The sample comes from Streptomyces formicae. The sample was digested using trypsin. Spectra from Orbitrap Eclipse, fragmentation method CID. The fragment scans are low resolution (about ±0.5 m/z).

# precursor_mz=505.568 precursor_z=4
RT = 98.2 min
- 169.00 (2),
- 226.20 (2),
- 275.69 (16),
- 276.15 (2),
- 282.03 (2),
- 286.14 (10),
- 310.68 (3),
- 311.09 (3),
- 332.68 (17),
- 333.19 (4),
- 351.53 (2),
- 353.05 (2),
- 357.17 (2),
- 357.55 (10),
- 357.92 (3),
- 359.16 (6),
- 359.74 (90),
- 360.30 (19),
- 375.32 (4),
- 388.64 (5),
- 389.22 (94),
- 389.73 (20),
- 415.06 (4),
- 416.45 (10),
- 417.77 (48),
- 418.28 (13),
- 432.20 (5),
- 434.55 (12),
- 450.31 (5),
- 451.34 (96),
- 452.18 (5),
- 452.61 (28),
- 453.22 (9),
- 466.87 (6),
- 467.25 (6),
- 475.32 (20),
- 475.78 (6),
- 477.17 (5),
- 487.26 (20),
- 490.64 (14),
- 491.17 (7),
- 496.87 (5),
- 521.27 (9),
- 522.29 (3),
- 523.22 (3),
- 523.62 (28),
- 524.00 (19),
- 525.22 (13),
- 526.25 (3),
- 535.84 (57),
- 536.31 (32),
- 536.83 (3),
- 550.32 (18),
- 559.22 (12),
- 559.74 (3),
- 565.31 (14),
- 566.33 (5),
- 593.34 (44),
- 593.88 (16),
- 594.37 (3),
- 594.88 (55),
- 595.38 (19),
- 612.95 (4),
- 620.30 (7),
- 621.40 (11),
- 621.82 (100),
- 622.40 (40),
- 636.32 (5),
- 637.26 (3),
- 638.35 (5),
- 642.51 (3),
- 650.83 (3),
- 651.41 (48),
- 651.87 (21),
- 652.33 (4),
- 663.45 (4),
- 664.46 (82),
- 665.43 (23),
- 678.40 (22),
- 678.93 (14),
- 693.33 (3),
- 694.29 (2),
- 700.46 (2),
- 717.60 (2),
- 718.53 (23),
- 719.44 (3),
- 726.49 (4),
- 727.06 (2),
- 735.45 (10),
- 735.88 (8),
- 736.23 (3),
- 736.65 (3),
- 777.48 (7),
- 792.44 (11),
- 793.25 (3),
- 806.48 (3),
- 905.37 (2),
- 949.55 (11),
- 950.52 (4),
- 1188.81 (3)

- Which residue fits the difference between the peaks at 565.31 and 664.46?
  Measured gap 99.15 versus residue mass 99.07: a match to valine (V).

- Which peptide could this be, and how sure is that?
  [+304.2071]-LFVIGDPAALPAVK[+304.2071] (high, 99%)

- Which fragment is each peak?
  226.20 → y1++
275.69 → y2++
359.74 → y4++
416.45 → y5++
417.77 → b5++
418.28 → b1+
451.34 → y1+
452.18 → y1+ isotope
475.32 → b6++
487.26 → y7++
524.00 → b7++
535.84 → y8++
550.32 → y2+
559.22 → b8++
565.31 → b2+
566.33 → b2+ isotope
593.34 → y9++
594.88 → b9++
621.40 → y3+
621.82 → y10++
651.41 → b10++
664.46 → b3+
665.43 → b3+ isotope
678.40 → y11++
700.46 → y4-H2O+
718.53 → y4+
719.44 → y4+ isotope
726.49 → b12-H2O++
735.45 → b12++
777.48 → b4+
949.55 → b6+
950.52 → b6+ isotope
1188.81 → b9+

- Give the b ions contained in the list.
  b1, b2, b3, b4, b5, b6, b7, b8, b9, b10 and b12.

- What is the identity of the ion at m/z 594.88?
  That peak, m/z 594.88, is b9++: the first 9 residues (LFVIGDPAA), charge 2+.

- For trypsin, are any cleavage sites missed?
  No missed cleavages.